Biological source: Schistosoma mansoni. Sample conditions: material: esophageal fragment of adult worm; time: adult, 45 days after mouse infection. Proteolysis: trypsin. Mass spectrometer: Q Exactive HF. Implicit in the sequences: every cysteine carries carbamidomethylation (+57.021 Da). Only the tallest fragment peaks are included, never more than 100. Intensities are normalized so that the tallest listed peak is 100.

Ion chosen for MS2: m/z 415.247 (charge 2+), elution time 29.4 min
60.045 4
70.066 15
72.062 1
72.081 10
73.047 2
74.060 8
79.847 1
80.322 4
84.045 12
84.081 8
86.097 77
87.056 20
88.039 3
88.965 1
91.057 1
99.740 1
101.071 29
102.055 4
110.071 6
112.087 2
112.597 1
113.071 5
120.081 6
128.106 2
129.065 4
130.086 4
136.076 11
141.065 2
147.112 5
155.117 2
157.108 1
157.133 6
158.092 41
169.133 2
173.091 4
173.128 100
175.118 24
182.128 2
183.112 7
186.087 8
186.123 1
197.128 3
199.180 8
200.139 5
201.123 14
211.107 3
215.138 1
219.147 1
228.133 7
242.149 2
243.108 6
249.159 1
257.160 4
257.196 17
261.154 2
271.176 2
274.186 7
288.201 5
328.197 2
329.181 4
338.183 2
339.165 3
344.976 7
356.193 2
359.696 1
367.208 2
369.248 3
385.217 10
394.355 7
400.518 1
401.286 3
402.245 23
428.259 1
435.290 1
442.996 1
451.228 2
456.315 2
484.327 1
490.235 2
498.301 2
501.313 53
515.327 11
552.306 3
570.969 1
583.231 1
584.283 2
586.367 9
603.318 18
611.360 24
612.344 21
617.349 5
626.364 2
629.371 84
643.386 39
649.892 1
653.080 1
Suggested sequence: SLQVQVR
ID confidence: high, 99%
Mods: none
Molecular formula: C35H64N12O11
Share of listed intensity explained: 60%
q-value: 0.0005
Labelled peaks:
ion	m/z
y1+	175.118
y2+	274.186
y3+	402.245
y4+	501.313
y5+	629.371
b2+	201.123
b3+	329.181
y1-H2O+	157.108
y1-NH3+	158.092
y2-NH3+	257.160
y3-NH3+	385.217
y5-NH3+	612.344
b2-H2O+	183.112
a1+	60.045
a2+	173.128
internal-QV-CO	200.139
internal-QV	228.133
internal-LQ	242.149
internal-QVQ	356.193
imm V	72.081
imm Q-NH3	84.045
imm L/I	86.097
imm Q	101.071
imm R-NH3	112.087